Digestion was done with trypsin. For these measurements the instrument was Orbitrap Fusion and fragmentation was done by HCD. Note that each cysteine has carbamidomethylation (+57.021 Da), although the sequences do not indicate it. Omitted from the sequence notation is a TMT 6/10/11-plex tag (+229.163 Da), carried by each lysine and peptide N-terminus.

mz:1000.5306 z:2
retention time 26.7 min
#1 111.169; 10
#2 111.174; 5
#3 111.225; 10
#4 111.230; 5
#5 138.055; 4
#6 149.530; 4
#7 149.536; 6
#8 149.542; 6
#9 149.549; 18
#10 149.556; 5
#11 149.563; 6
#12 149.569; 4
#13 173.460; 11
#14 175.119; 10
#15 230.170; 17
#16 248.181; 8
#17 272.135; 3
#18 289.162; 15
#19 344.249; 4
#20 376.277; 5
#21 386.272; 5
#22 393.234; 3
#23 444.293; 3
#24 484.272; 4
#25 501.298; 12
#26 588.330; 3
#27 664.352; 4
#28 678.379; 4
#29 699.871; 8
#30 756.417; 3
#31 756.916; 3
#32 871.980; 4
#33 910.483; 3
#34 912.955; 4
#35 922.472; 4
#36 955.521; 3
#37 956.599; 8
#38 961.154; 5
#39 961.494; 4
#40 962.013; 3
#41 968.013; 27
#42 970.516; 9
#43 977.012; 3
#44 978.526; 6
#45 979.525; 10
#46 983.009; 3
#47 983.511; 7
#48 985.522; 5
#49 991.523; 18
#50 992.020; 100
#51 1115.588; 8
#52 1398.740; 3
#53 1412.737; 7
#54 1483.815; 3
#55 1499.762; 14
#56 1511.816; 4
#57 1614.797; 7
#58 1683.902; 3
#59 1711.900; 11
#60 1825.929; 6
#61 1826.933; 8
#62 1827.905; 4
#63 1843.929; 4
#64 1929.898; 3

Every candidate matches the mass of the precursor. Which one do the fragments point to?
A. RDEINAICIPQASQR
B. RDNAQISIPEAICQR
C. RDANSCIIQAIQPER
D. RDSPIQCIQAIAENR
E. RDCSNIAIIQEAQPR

D, namely RDSPIQCIQAIAENR. Ion matches (b and y): 6 for A, 6 for B, 6 for C, 15 for D and 6 for E.

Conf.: 0.99
Marked peaks: y1 175.119, whole tag 230.170, y2-17 272.135, y2 289.162, b1 386.272, b2-17 484.272, b2 501.298, b3 588.330, b9(2+) 664.352, b10(2+) 699.871, b11(2+) 756.417, b11(2+)+i 756.916, prec-18(2+) 991.523, prec-17(2+) 992.020, b10 1398.740, y12 1412.737, a11 1483.815, y13 1499.762, b11 1511.816, y14 1614.797, a13 1683.902, b13 1711.900, b14 1825.929, b14+i 1826.933